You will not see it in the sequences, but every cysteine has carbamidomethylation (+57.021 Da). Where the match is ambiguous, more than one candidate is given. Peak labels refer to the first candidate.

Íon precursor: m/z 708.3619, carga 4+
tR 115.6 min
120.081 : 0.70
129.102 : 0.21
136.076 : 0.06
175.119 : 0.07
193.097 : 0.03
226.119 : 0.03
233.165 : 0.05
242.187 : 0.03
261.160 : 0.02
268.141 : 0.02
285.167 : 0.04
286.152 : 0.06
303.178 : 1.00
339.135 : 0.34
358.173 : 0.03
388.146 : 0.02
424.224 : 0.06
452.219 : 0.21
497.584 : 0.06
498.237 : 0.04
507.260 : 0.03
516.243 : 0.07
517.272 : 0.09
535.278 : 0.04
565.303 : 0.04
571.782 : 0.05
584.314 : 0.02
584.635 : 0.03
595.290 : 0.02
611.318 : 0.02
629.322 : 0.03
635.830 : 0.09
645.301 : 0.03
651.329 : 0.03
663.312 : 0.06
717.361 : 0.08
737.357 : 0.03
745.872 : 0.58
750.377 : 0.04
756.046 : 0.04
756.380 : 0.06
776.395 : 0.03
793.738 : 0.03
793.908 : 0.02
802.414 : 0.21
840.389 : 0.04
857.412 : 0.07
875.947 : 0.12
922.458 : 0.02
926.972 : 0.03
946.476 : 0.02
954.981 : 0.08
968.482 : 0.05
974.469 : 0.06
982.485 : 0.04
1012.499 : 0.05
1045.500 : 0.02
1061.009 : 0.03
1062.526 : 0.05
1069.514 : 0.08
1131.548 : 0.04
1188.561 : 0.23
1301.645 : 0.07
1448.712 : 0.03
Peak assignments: 175.119 -> y1 +R, 303.178 -> y2 +Q, 517.272 -> y4 +VD, 857.412 -> y7 +PQD, 507.260 -> y8^2+ +R, 571.782 -> y9^2+ +E, 635.830 -> y10^2+ +K, 424.224 -> y10^3+, 717.361 -> y11^2+ +Y, 745.872 -> y12^2+ +G, 497.584 -> y12^3+, 802.414 -> y13^2+ +I, 535.278 -> y13^3+, 875.947 -> y14^2+ +F, 954.981 -> y16^2+ +GT, 1012.499 -> y17^2+ +D, 1069.514 -> y18^2+ +N, 756.046 -> y19^3+ +K, 793.738 -> y20^3+ +L, 339.135 -> b2 +(+27.99)-YF, 452.219 -> b3 +L, 565.303 -> b4 +L, 285.167 -> y2-H2O, 286.152 -> y2-NH3, 840.389 -> y7-NH3, 737.357 -> y12-NH3^2+, 793.908 -> y13-NH3^2+, 946.476 -> y16-NH3^2+, 1061.009 -> y18-NH3^2+, 1062.526 -> b9-H2O, 226.119 -> int(PQ), 233.165 -> int(FL-CO), 242.187 -> int(LK), 261.160 -> int(FL), 358.173 -> int(KND), 388.146 -> int(NDGT), 120.081 -> imm(F), 136.076 -> imm(Y), 756.380 -> y19^3+ isotope
Possible sequences:
  (+27.99)-YFLLKNDGTFIGYKERPQDVDQR (confidence 85%)
Modifications: formylation on the N-terminus
Formula: C128H192N34O39
Theoretical neutral mass: 2829.4086 Da
Explained intensity: 79%
Bonds covered: 17 of 22
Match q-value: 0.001
Source protein: RAC-alpha serine/threonine-protein kinase (AKT1, P31749)
Precursor neutral mass: 2829.418 Da
Stretches of unproven order: Y1-F2, G8-T9, P17-D19, V20-D21

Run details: Species: Homo sapiens. Sample details: strain: HEK293T; material: cells; genotype: HA-AKT1 overexpression; time: 48 h post transfection; extract: HA immunoprecipitation, AKT1 gel band. Enzyme used for proteolysis: trypsin. Instrument: Orbitrap Fusion Lumos; fragmentation: HCD.